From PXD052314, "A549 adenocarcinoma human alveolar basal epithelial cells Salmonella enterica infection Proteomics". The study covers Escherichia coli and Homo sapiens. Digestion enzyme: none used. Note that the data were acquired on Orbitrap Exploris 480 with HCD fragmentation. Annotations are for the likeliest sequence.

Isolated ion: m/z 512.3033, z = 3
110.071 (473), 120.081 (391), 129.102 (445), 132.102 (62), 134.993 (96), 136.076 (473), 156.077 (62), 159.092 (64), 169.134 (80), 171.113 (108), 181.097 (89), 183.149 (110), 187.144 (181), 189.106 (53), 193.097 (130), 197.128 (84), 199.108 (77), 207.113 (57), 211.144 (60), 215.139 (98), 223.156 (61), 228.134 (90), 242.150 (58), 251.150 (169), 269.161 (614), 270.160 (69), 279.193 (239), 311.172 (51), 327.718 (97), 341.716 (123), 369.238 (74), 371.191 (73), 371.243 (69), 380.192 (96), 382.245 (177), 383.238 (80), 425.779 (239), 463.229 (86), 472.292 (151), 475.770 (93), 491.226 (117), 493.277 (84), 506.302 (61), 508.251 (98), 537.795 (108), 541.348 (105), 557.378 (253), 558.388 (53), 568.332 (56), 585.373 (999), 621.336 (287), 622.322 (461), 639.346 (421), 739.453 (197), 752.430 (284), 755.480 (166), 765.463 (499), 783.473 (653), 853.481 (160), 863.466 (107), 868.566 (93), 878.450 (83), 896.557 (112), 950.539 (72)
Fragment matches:
132.102,y1 +L
269.161,y2 +H
382.245,y3 +L
639.346,y5 +QE
752.430,y6 +L
853.481,y7 +T
950.539,y8 +P
475.770,y8^2
215.139,b2 +TL
371.243,b3 +R
472.292,b4 +T
585.373,b5 +L
341.716,b6^2 +P
783.473,b7 +T
896.557,b8 +L
251.150,y2-H2O
493.277,y4-H2O
621.336,y5-H2O
622.322,y5-NH3
311.172,y5-H2O^2
197.128,b2-H2O
228.134,b4-NH3^2
765.463,b7-H2O
383.238,b7-H2O^2
568.332,b10-H2O^2
187.144,a2
557.378,a5
755.480,a7
868.566,a8
506.302,precursor-H2O^3
171.113,int PT-CO
181.097,int PT-H2O
183.149,int LP-CO
199.108,int PT
211.144,int LP
242.150,int LQ
371.191,int LQE
380.192,int ELH
508.251,int QELH
110.071,imm(H)
Candidates, best first:
1. TLRTLPTLQELHL (prob. 0.99)
Formula: C69H119N19O20
Bonds covered: 10 of 12
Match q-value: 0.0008
Observed mass: 1533.888 Da
Order taken from the database: T1-L2, Q9-E10